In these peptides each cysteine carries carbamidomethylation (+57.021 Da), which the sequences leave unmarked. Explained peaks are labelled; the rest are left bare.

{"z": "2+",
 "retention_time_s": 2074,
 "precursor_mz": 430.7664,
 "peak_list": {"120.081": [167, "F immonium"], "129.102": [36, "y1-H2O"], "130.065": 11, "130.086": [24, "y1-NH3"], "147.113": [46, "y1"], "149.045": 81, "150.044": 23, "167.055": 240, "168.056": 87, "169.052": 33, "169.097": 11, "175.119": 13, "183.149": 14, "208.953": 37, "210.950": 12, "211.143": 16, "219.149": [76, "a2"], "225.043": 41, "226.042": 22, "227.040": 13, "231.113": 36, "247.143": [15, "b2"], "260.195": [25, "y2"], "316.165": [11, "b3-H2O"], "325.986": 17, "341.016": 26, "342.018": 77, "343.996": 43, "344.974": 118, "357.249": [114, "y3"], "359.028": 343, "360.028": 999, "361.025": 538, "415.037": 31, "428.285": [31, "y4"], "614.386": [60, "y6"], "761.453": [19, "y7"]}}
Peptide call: VFSVAPLK
Probability: 99%
PTMs: none
Precursor mass error: +1.7 ppm
Matched intensity: 18%
Bond coverage: 6 of 7
Precursor neutral mass: 859.518 Da
Residues the ladder does not order: S3-V4

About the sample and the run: The digest was prepared with trypsin. Instrument used: Q Exactive. Fragmentation used: HCD.